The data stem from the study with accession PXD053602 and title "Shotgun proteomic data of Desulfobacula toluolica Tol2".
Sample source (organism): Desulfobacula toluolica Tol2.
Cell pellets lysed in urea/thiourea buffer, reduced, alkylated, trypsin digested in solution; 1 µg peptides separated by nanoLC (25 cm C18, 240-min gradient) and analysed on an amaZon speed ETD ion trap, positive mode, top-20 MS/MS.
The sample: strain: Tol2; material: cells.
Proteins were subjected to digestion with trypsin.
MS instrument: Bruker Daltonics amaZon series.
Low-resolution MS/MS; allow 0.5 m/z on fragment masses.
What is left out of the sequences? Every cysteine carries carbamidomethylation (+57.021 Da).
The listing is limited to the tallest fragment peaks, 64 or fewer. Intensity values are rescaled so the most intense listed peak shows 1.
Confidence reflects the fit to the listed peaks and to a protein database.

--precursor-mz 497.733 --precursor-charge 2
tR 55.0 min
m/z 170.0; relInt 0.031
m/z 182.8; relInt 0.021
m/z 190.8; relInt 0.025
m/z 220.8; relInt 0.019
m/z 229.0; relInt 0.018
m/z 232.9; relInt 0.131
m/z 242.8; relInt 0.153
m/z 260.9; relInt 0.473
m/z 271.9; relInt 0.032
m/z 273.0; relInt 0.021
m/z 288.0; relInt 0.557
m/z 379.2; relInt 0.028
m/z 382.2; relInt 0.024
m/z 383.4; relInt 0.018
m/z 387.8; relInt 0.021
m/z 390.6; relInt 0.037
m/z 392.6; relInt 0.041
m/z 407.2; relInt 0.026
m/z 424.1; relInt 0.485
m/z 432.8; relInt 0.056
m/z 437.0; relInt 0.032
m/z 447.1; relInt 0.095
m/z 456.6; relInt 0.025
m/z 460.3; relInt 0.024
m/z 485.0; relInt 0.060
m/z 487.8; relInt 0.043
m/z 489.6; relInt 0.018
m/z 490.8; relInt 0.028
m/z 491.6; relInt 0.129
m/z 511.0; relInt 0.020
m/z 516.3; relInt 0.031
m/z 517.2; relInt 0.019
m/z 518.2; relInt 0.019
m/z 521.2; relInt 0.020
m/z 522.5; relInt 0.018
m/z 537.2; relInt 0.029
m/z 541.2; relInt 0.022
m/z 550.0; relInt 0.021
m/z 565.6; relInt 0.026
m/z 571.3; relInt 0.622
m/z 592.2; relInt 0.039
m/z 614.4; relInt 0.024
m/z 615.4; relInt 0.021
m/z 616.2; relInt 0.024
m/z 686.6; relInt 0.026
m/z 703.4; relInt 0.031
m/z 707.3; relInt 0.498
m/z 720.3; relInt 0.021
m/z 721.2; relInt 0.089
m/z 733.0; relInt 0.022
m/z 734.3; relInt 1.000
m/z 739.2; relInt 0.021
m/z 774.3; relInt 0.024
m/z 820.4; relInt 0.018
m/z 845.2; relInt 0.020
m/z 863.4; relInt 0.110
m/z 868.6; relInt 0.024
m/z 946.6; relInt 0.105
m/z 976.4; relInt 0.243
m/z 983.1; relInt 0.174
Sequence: MEYPADIR (near certain, 99%)
Modifications: none | Calculated monoisotopic mass: 993.4590 Da | Explained intensity: 68% | Bonds covered: 6 of 7 | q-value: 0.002 | Taxon: Desulfobacula toluolica | Order taken from the database: I7-R8
Matched peaks: {"734.3": "y6", "571.3": "y5", "288.0": "y2", "707.3": "b6", "424.1": "b3", "260.9": "b2", "242.8": "b2-H2O", "232.9": "a2", "863.4": "y7", "592.2": "b5", "521.2": "b4"}